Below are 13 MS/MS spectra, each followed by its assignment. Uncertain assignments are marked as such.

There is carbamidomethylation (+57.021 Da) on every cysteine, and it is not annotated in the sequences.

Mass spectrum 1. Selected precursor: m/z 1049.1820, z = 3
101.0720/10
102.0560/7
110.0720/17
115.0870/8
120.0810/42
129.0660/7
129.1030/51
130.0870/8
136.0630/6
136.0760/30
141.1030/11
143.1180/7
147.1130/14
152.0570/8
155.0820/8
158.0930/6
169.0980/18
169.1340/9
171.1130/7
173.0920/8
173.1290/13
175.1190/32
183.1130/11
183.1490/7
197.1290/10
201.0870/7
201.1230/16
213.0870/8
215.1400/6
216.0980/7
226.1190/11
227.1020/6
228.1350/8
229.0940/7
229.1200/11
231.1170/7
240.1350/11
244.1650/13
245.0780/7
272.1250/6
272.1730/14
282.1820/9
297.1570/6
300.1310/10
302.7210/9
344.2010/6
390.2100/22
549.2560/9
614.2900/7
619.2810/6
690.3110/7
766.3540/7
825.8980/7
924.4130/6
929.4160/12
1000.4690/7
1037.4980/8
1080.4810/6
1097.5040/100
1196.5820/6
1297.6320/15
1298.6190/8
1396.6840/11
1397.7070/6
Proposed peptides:
#1 MKETAEAYLGGTVNNAVVTVPAYFNDSQR	90%
What each peak is: {"101.0720": "Q immonium", "102.0560": "E immonium", "120.0810": "F immonium", "136.0760": "Y immonium", "141.1030": "PA-CO internal", "143.1180": "LG-CO internal", "155.0820": "TA-H2O internal", "158.0930": "y1-NH3", "169.0980": "PA internal", "169.1340": "VP-CO internal", "171.1130": "LG internal", "173.0920": "TA internal", "173.1290": "TV-CO internal", "175.1190": "y1", "183.1130": "TV-H2O internal", "197.1290": "VP internal", "201.0870": "AE internal", "201.1230": "TV internal", "216.0980": "SQ internal", "228.1350": "LGG internal", "229.0940": "NN internal", "272.1250": "AEA internal", "300.1310": "NNA internal", "390.2100": "y3", "549.2560": "y9^2", "619.2810": "y5", "690.3110": "b6", "766.3540": "y6", "825.8980": "b16^2", "924.4130": "b8", "929.4160": "y7", "1037.4980": "b9", "1080.4810": "y9-NH3", "1097.5040": "y9", "1196.5820": "y10", "1297.6320": "y11", "1396.6840": "y12"}

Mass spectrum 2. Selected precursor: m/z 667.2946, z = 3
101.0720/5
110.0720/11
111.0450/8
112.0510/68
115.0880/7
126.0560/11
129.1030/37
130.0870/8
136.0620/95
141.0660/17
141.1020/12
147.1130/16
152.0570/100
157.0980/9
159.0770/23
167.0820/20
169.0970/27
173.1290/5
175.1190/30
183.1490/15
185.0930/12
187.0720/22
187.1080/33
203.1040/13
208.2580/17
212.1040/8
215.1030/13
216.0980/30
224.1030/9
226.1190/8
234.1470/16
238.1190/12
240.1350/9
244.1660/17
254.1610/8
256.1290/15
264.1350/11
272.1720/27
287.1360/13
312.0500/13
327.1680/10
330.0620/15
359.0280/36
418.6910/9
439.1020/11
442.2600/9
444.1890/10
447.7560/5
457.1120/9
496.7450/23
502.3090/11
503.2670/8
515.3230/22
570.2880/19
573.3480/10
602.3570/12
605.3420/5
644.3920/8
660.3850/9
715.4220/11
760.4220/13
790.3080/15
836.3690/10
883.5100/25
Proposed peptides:
#1 SASS(+79.97)S(+79.97)PNPSAAPAAAAAAGKR	35%
#2 SAS(+79.97)SS(+79.97)PNPSAAPAAAAAAGKR	20%
#3 S(+79.97)ASSS(+79.97)PNPSAAPAAAAAAGKR	20%
#4 none of these	25%
What each peak is for the leading candidate: {"141.0660": "b2-H2O", "159.0770": "b2", "175.1190": "y1", "442.2600": "y10^2", "502.3090": "y5", "573.3480": "y6", "605.3420": "y14^2", "644.3920": "y7", "715.4220": "y8", "883.5100": "y10"}

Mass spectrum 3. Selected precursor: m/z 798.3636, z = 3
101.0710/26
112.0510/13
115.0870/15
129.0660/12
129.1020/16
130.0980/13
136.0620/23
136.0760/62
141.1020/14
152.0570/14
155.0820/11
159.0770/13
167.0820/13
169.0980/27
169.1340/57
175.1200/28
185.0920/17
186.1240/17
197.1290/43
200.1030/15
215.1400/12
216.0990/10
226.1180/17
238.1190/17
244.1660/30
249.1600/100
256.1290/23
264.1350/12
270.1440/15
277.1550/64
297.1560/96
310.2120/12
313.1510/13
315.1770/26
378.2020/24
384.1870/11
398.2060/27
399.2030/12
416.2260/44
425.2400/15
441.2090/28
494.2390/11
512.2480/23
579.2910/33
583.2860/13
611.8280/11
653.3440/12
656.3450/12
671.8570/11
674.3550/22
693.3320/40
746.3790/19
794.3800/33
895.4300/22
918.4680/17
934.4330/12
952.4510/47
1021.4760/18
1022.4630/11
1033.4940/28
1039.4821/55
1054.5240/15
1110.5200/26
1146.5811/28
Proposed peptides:
#1 YITPAQPSAGAGAASGTTNYTAS(+79.97)R	90%
#2 YITPAQPSAGAGAASGTTNYT(+79.97)ASR	5%
What each peak is for the leading candidate: {"101.0710": "Q immonium", "129.0660": "AG internal", "136.0760": "Y immonium", "141.1020": "PA-CO internal", "159.0770": "SA internal", "167.0820": "PS-H2O internal", "169.0980": "PA internal", "175.1200": "y1", "185.0920": "PS internal", "197.1290": "IT-H2O internal", "200.1030": "AQ internal", "215.1400": "IT internal", "216.0990": "TN internal", "226.1180": "QP internal", "238.1190": "PSA-H2O internal", "249.1600": "a2", "256.1290": "PSA internal", "270.1440": "TPA internal", "277.1550": "b2", "297.1560": "PAQ internal", "313.1510": "QPS internal", "315.1770": "y3-H3PO4", "378.2020": "b3", "384.1870": "AQPS internal", "398.2060": "TPAQ internal", "416.2260": "y4-H3PO4", "441.2090": "PSAGAG internal", "579.2910": "y5-H3PO4", "656.3450": "b6-H2O", "674.3550": "b6", "693.3320": "y6-H3PO4", "794.3800": "y7-H3PO4", "895.4300": "y8-H3PO4", "952.4510": "y9-H3PO4", "1039.4821": "y10-H3PO4", "1110.5200": "y11-H3PO4"}

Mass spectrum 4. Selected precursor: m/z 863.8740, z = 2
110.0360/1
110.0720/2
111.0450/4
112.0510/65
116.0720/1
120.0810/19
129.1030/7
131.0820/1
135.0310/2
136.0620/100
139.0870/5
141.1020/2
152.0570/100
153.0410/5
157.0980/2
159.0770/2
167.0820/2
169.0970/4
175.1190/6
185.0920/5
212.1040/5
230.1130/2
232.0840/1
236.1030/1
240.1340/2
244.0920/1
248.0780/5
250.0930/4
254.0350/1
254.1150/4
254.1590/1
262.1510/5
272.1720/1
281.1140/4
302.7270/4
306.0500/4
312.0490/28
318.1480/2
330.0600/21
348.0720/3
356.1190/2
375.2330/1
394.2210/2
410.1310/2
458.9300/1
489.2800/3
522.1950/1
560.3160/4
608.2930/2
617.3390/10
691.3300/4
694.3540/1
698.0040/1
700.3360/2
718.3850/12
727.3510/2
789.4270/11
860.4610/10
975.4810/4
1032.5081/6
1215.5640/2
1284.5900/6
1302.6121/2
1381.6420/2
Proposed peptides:
#1 ASAPSS(+79.97)NGDAATGANISR	85%
#2 ASAPS(+79.97)SNGDAATGANISR	15%
What each peak is for the leading candidate: {"131.0820": "a2", "159.0770": "b2", "175.1190": "y1", "212.1040": "b3-H2O", "230.1130": "b3", "262.1510": "y2", "375.2330": "y3", "489.2800": "y4", "560.3160": "y5", "608.2930": "y13-H3PO4^2", "617.3390": "y6", "700.3360": "y15-H3PO4^2", "718.3850": "y7", "789.4270": "y8", "860.4610": "y9", "975.4810": "y10", "1032.5081": "y11", "1215.5640": "y13-H3PO4", "1302.6121": "y14-H3PO4"}

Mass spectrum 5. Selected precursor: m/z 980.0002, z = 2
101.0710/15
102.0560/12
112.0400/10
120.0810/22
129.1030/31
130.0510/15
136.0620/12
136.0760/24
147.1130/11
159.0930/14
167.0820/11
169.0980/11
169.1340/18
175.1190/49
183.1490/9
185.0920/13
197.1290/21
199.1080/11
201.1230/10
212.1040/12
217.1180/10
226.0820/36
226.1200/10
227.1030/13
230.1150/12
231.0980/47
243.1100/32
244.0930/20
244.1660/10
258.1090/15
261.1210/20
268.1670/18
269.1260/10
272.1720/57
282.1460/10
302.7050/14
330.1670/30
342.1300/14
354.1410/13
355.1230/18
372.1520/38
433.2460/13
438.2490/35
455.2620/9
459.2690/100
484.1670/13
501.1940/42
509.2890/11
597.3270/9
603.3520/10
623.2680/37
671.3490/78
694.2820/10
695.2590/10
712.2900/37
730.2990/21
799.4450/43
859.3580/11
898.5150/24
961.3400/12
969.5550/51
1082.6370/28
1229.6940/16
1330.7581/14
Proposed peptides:
#1 (+42.01)-SNQEQTFIAVKPDGVQR	99%
What each peak is: {"101.0710": "Q immonium", "102.0560": "a1", "120.0810": "F immonium", "130.0510": "b1", "175.1190": "y1", "212.1040": "QT-H2O internal", "226.0820": "b2-H2O", "230.1150": "QT internal", "243.1100": "NQ internal", "244.0930": "b2", "258.1090": "QE internal", "354.1410": "b3-H2O", "355.1230": "b3-NH3", "372.1520": "b3", "433.2460": "TFIA internal", "459.2690": "y4", "484.1670": "b4-NH3", "501.1940": "b4", "671.3490": "y6", "712.2900": "b6-H2O", "730.2990": "b6", "799.4450": "y7", "859.3580": "b7-H2O", "898.5150": "y8", "969.5550": "y9", "1082.6370": "y10", "1229.6940": "y11", "1330.7581": "y12"}

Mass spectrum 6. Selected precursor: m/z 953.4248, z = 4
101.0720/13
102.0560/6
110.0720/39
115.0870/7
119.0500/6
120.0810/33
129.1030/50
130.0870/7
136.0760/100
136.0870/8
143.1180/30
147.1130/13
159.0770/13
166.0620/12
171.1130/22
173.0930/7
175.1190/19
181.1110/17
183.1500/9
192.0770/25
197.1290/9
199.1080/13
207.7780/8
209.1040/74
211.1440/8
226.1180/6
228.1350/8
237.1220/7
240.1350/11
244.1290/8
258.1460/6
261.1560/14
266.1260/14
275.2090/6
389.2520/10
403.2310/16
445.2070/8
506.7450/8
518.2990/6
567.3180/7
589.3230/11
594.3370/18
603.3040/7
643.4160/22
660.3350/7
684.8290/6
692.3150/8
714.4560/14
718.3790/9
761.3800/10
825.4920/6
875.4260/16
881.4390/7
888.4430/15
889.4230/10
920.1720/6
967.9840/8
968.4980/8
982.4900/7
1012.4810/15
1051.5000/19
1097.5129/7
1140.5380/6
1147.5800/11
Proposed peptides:
#1 AHGNVEEIRAS(+79.97)TDNDDAPLLQDVEQHNTAADVER as its M+1 isotope	90%
What each peak is: {"101.0720": "Q immonium", "102.0560": "E immonium", "110.0720": "H immonium", "175.1190": "y1", "181.1110": "a2", "209.1040": "b2", "226.1180": "TAA-H2O internal", "244.1290": "TAA internal", "266.1260": "b3", "403.2310": "y3", "506.7450": "y9^2", "567.3180": "PLLQD internal", "660.3350": "y6", "684.8290": "y12^2", "761.3800": "y7", "875.4260": "y8", "967.9840": "y17^2", "1012.4810": "y9", "1140.5380": "y10"}

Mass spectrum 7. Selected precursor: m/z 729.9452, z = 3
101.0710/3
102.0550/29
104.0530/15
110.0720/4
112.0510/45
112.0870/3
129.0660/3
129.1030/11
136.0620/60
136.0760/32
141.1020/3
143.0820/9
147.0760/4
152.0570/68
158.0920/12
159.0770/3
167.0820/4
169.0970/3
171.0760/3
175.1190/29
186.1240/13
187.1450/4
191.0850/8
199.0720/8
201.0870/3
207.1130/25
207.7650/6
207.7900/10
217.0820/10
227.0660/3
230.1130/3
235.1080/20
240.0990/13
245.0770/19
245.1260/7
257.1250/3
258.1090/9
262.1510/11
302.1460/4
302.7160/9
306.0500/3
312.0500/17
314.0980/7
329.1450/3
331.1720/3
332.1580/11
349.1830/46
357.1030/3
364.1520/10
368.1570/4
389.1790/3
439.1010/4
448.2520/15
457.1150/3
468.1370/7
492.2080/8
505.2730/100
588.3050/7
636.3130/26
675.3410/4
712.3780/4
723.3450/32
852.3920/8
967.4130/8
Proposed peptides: no confident match

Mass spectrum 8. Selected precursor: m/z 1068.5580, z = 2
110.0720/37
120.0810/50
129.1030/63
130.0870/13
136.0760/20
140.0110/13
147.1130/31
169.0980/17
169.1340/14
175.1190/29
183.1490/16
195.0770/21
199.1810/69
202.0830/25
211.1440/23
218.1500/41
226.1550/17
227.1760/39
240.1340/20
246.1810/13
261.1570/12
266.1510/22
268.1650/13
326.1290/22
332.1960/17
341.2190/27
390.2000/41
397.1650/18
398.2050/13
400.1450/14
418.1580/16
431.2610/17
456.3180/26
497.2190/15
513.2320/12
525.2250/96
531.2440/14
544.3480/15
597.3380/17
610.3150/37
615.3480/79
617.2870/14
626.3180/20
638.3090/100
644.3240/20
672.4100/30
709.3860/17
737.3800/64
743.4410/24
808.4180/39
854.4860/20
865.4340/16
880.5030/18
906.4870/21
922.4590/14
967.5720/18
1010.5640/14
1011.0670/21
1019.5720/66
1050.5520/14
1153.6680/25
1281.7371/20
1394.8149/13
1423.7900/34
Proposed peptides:
#1 LINSSEIQSVLRT(+79.97)PKGDAK	98%
What each peak is: {"129.1030": "y1-H2O", "130.0870": "y1-NH3", "147.1130": "y1", "199.1810": "a2", "218.1500": "y2", "227.1760": "b2", "341.2190": "b3", "390.2000": "y4", "398.2050": "PKGD internal", "418.1580": "NSSE internal", "597.3380": "y6-H2O", "615.3480": "y6", "644.3240": "b6", "854.4860": "y8-H3PO4", "906.4870": "y17-H3PO4^2", "967.5720": "y9-H3PO4", "1019.5720": "precursor-H3PO4^2", "1153.6680": "y11-H3PO4", "1281.7371": "y12-H3PO4", "1394.8149": "y13-H3PO4", "1423.7900": "b13-H3PO4"}

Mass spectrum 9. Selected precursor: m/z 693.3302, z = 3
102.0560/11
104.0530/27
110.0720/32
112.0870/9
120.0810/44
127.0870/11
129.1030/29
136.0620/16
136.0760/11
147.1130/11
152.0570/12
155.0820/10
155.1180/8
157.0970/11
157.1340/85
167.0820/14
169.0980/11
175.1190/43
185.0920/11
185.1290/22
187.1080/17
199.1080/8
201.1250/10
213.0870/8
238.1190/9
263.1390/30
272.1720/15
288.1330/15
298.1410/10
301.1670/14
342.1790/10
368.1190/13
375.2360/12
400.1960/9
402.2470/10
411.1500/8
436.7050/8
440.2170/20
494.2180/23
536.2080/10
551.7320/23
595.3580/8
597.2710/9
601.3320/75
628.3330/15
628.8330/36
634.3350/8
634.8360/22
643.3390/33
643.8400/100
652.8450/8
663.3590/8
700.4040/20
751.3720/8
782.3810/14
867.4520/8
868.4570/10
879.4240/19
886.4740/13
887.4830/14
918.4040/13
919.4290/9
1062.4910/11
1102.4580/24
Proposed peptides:
#1 DVTPTPGTGGGASS(+79.97)LVPESIR	20%
#2 DVTPTPGTGGGAS(+79.97)SLVPESIR	15%
#3 DVT(+79.97)PTPGTGGGASSLVPESIR	10%
#4 DVTPT(+79.97)PGTGGGASSLVPESIR	10%
#5 none of these	45%
What each peak is for the leading candidate: {"102.0560": "E immonium", "112.0870": "R-NH3 immonium", "175.1190": "y1", "187.1080": "a2", "298.1410": "b3-H2O", "301.1670": "y5^2", "375.2360": "y3", "601.3320": "y5", "700.4040": "y6", "751.3720": "b8-H2O"}

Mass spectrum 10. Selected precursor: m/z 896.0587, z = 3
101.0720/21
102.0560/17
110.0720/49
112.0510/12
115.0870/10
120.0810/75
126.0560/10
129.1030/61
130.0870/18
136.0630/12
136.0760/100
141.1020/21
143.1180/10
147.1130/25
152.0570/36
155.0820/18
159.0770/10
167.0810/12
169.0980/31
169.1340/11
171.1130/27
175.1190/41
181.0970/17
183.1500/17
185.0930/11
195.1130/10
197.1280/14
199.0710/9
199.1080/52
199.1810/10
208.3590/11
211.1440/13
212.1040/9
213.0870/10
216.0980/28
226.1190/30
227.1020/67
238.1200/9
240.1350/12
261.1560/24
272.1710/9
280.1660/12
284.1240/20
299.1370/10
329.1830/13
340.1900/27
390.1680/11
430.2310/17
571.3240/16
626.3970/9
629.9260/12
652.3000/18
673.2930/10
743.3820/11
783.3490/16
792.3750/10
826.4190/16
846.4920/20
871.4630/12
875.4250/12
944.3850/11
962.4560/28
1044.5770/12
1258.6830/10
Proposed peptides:
#1 TNTFCGT(+79.97)PEYLAPELLM(+15.99)GNGYNK	25%
#2 TNTFCGTPEY(+79.97)LAPELLM(+15.99)GNGYNK	25%
#3 TNT(+79.97)FCGTPEYLAPELLM(+15.99)GNGYNK	10%
#4 none of these	40%
What each peak is for the leading candidate: {"102.0560": "E immonium", "120.0810": "F immonium", "129.1030": "y1-H2O", "130.0870": "y1-NH3", "136.0760": "Y immonium", "147.1130": "y1", "199.0710": "b2-NH3", "216.0980": "b2", "261.1560": "y2", "299.1370": "b3-H2O", "390.1680": "PEY internal", "652.3000": "y6"}

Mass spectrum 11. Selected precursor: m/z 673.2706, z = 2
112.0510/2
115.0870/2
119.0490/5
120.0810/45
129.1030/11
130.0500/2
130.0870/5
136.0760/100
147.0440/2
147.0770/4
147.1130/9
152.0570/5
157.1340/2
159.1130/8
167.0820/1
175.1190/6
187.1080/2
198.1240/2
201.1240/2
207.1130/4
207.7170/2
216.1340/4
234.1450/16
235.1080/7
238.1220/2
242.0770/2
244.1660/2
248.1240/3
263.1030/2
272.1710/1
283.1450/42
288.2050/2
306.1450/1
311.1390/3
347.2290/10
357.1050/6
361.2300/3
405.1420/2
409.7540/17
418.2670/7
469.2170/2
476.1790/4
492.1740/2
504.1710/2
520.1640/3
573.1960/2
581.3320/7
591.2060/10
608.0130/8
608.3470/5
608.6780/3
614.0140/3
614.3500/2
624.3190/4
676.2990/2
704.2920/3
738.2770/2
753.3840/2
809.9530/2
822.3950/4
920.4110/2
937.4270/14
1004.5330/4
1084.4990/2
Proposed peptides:
#1 YFDS(+79.97)GDYALSK	99%
What each peak is: {"120.0810": "F immonium", "129.1030": "y1-H2O", "130.0870": "y1-NH3", "136.0760": "Y immonium", "147.1130": "y1", "201.1240": "LS internal", "207.1130": "YA-CO internal", "216.1340": "y2-H2O", "234.1450": "y2", "235.1080": "YA internal", "263.1030": "FD internal", "283.1450": "a2", "311.1390": "b2", "347.2290": "y3", "418.2670": "y4", "469.2170": "y9-H3PO4^2", "581.3320": "y5", "753.3840": "y7", "822.3950": "y8-H3PO4", "937.4270": "y9-H3PO4", "1084.4990": "y10-H3PO4"}

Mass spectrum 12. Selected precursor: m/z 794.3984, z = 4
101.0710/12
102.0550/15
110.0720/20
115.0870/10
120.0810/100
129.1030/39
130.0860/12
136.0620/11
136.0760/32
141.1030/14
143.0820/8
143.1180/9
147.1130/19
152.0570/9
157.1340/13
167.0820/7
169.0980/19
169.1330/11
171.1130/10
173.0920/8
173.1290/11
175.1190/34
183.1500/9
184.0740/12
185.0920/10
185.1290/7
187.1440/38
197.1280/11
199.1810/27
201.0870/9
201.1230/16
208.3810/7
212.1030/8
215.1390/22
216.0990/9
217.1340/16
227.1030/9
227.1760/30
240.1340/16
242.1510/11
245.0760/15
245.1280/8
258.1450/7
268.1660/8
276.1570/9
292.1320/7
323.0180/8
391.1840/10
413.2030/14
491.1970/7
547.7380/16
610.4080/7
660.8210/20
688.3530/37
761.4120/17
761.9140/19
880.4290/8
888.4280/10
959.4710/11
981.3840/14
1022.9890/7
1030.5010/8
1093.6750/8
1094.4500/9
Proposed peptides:
#1 TLTNIETARPFDELTVDEVAAAEPSIDEK	90%
What each peak is: {"102.0550": "E immonium", "120.0810": "F immonium", "129.1030": "y1-H2O", "130.0860": "y1-NH3", "147.1130": "y1", "187.1440": "a2", "197.1280": "b2-H2O", "215.1390": "b2", "242.1510": "VAA internal", "258.1450": "y2-H2O", "276.1570": "y2", "391.1840": "y3", "413.2030": "b4-NH3", "688.3530": "y6", "888.4280": "y8", "959.4710": "y9", "1030.5010": "y10"}

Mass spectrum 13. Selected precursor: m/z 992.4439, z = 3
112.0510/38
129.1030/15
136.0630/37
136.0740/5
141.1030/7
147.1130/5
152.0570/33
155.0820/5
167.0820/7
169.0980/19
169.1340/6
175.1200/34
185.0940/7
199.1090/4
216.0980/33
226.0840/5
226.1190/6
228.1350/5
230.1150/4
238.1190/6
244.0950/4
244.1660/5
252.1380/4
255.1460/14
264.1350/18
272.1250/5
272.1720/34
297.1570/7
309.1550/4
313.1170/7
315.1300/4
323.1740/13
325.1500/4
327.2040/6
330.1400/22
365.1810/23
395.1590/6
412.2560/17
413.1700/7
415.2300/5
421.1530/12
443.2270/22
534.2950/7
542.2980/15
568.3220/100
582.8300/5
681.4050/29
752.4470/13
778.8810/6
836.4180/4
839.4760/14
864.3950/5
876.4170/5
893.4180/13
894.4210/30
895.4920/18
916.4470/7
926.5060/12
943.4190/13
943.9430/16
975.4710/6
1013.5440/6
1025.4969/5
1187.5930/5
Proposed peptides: no reliable match

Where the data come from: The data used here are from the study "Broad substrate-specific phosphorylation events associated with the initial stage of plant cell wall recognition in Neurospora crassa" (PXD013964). The sample analysed here came from Neurospora crassa. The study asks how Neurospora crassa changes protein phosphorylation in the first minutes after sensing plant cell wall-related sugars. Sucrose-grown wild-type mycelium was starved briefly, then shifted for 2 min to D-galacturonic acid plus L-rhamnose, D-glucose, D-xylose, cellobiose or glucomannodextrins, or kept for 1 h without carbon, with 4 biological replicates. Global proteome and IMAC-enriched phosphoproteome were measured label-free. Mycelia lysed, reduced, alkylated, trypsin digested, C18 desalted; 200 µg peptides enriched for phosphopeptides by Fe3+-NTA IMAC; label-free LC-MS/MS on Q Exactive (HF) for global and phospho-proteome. Cleaved with trypsin.